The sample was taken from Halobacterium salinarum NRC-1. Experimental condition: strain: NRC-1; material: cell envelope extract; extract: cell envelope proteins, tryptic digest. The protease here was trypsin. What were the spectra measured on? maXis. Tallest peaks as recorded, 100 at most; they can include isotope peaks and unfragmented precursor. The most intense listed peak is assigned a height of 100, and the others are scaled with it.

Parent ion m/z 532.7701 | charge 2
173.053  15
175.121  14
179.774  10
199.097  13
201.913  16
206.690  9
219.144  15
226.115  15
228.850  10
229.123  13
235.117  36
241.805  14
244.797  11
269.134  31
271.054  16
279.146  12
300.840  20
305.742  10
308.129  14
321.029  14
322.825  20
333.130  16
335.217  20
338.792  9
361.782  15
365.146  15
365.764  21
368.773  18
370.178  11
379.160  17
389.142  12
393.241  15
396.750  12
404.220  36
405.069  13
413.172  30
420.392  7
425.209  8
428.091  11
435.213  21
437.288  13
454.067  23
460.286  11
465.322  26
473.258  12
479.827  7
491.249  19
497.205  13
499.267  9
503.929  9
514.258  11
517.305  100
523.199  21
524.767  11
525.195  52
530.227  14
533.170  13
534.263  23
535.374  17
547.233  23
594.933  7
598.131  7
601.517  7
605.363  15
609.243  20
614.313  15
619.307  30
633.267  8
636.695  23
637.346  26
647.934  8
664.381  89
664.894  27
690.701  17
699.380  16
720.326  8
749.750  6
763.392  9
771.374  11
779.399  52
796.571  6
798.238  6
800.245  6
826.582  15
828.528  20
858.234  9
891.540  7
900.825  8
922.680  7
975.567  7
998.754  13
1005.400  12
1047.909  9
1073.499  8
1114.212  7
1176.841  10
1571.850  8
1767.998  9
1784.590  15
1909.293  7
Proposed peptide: GDIDFLTQR
Certainty: 0.99
Alternatives: n/a
Molecular formula: C46H73N13O16 | Theoretical neutral mass: 1063.5298 Da | Share of listed intensity explained: 19% | Cleavages seen: 6 of 8 | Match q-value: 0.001 | From protein: ABC-type transport system periplasmicsubstrate-binding protein (VNG_2549C, Q9HMG8) | Position in protein: 154-162 | Species: Halobacterium salinarum | Measured neutral mass: 1063.526 Da | Residues the ladder does not order: G1-D2, T7-Q8
Peak identities: 517.31 = y4, 664.38 = y5, 779.40 = y6, 404.22 = y3, 173.05 = b2, 530.23 = b5-H2O, 175.12 = y1